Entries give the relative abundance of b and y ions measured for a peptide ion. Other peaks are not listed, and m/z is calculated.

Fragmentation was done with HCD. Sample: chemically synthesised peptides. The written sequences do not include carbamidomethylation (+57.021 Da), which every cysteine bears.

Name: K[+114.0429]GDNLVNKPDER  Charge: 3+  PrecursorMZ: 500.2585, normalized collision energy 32
175.1190;110 [y(1)]
258.6243;100 [y(4)++]
304.1616;980 [y(2)]
322.6718;80 [y(5)++]
379.6932;120 [y(6)++]
415.1936;40 [b(3)]
429.2274;60 [y(7)++]
516.2413;1000 [y(4)]
529.2365;130 [b(4)]
542.7909;80 [y(9)++]
600.3044;100 [y(10)++]
628.8151;320 [y(11)++]
642.3206;320 [b(5)]
644.3362;170 [y(5)]
741.3890;180 [b(6)]
758.3792;670 [y(6)]
855.4319;60 [b(7)]
857.4476;210 [y(7)]
1084.5746;40 [y(9)]

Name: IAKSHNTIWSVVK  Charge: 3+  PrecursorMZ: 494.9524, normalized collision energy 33
147.1128;450 [y(1)]
173.1284;10 [y(3)++]
185.1284;290 [b(2)]
246.1812;460 [y(2)]
269.1608;50 [b(5)++]
309.6841;10 [y(5)++]
313.2234;20 [b(3)]
326.1823;170 [b(6)++]
345.2496;110 [y(3)]
366.2262;10 [y(6)++]
376.7061;220 [b(7)++]
400.2554;10 [b(4)]
432.2816;310 [y(4)]
433.2481;30 [b(8)++]
526.2878;90 [b(9)++]
537.3143;90 [b(5)]
542.3009;230 [y(9)++]
569.8038;110 [b(10)++]
585.8170;350 [y(10)++]
618.3610;780 [y(5)]
649.8644;450 [y(11)++]
651.3573;30 [b(6)]
685.3830;1000 [y(12)++]
731.4450;240 [y(6)]
752.4050;140 [b(7)]
832.4927;190 [y(7)]
865.4890;60 [b(8)]
946.5356;200 [y(8)]
1051.5684;20 [b(9)]
1083.5946;60 [y(9)]
1138.6003;30 [b(10)]
1170.6266;90 [y(10)]
1237.6688;10 [b(11)]

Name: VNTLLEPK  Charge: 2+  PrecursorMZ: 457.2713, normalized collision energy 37
147.1128;130 [y(1)]
214.1186;160 [b(2)]
244.1656;1000 [y(2)]
315.1663;50 [b(3)]
373.2082;50 [y(3)]
486.2922;130 [y(4)]
599.3763;60 [y(5)]
700.4240;80 [y(6)]
814.4669;50 [y(7)]

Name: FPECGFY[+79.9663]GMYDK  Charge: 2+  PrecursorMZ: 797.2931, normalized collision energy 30
147.1128;140 [y(1)]
245.1284;170 [b(2)]
262.1397;200 [y(2)]
374.1711;80 [b(3)]
425.2031;120 [y(3)]
610.7112;110 [y(9)++]
613.2650;60 [y(5)]
723.7589;1000 [y(11)++]
856.2947;130 [y(6)]
981.3212;50 [b(7)]
1003.3631;80 [y(7)]
1038.3427;80 [b(8)]
1060.3845;340 [y(8)]
1169.3832;70 [b(9)]
1220.4152;210 [y(9)]
1332.4465;110 [b(10)]
1349.4578;150 [y(10)]

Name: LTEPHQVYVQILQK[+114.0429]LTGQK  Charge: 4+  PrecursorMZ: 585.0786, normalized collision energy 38
147.1128;340 [y(1)]
215.1390;430 [b(2)]
275.1714;60 [y(2)]
332.1928;530 [y(3)]
353.6796;40 [b(6)++]
403.2138;50 [b(7)++]
433.2405;920 [y(4)]
457.2769;130 [y(11)+++]
458.7642;50 [y(7)++]
484.7455;130 [b(8)++]
515.3062;150 [y(8)++]
534.2797;110 [b(9)++]
546.3246;770 [y(5)]
578.2933;80 [b(5)]
598.3090;150 [b(10)++]
706.3519;180 [b(6)]
788.4625;890 [y(6)]
805.4203;250 [b(7)]
880.5069;60 [y(14)++]
916.5211;880 [y(7)]
968.4836;340 [b(8)]
1029.6051;1000 [y(8)]
1067.5520;220 [b(9)]
1142.6892;320 [y(9)]
1195.6106;270 [b(10)]
1270.7478;110 [y(10)]
1308.6947;70 [b(11)]

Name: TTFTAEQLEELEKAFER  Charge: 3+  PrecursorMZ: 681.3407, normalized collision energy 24
203.1026;360 [b(2)]
350.1711;30 [b(3)]
451.2187;60 [b(4)]
511.2693;30 [y(8)++]
522.2671;30 [y(4)]
575.7906;20 [y(9)++]
632.3326;60 [y(10)++]
650.3621;20 [y(5)]
696.3619;80 [y(11)++]
760.8776;230 [b(13)++]
796.3961;340 [b(14)++]
846.9256;530 [y(14)++]
892.4411;20 [b(8)]
920.4598;1000 [y(15)++]
970.9836;30 [y(16)++]
1150.5739;10 [y(9)]

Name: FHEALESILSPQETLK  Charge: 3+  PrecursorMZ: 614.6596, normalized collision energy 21
147.1128;30 [y(1)]
260.1969;20 [y(2)]
285.1346;30 [b(2)]
358.2029;370 [y(6)++]
361.2445;20 [y(3)]
364.1741;10 [b(6)++]
401.7189;330 [y(7)++]
407.6901;100 [b(7)++]
414.1772;10 [b(3)]
458.2609;200 [y(8)++]
464.2322;260 [b(8)++]
485.2143;10 [b(4)]
490.2871;10 [y(4)]
514.8030;20 [y(9)++]
520.7742;320 [b(9)++]
558.3190;10 [y(10)++]
564.2902;270 [b(10)++]
598.2984;40 [b(5)]
618.3457;30 [y(5)]
715.3985;810 [y(6)]
727.3409;100 [b(6)]
802.4305;1000 [y(7)]
814.3730;360 [b(7)]
915.5146;510 [y(8)]
927.4570;390 [b(8)]
1028.5986;10 [y(9)]
1040.5411;100 [b(9)]
1127.5731;40 [b(10)]

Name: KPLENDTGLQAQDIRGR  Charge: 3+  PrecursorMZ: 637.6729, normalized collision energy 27
175.1190;20 [y(1)]
226.1550;90 [b(2)]
232.1404;20 [y(2)]
251.1664;220 [y(4)++]
339.2391;50 [b(3)]
468.2816;30 [b(4)]
472.2570;20 [y(8)++]
501.3256;60 [y(4)]
548.7853;20 [b(10)++]
557.3098;40 [y(10)++]
607.8336;330 [y(11)++]
616.3525;20 [y(5)]
665.3471;80 [y(12)++]
697.3515;50 [b(6)]
722.3686;250 [y(13)++]
786.8899;410 [y(14)++]
815.4482;20 [y(7)]
840.4392;20 [b(15)++]
843.4319;520 [y(15)++]
855.4207;20 [b(8)]
891.9583;1000 [y(16)++]
968.5048;30 [b(9)]

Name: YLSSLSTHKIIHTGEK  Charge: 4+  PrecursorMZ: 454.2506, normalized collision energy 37
147.1128;510 [y(1)]
276.1554;130 [y(2)]
277.1547;260 [b(2)]
286.1454;80 [y(5)++]
333.1768;420 [y(3)]
434.2245;1000 [y(4)]
531.8063;650 [y(9)++]
571.2834;840 [y(5)]
582.3302;300 [y(10)++]
625.8462;570 [y(11)++]
682.3882;390 [y(12)++]
684.3675;610 [y(6)]
725.9042;350 [y(13)++]
769.4203;190 [y(14)++]
769.9199;200 [b(14)++]
797.4516;910 [y(7)]
925.5466;690 [y(8)]
1062.6055;170 [y(9)]
1163.6531;50 [y(10)]
1250.6852;60 [y(11)]

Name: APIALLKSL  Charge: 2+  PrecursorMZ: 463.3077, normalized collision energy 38
132.1019;150 [y(1)]
169.0972;1000 [b(2)]
219.1339;290 [y(2)]
282.1812;650 [b(3)]
347.2289;810 [y(3)]
353.2183;220 [b(4)]
427.7891;90 [y(8)++]
460.3130;270 [y(4)]
466.3024;80 [b(5)]
573.3970;130 [y(5)]
644.4341;410 [y(6)]
757.5182;120 [y(7)]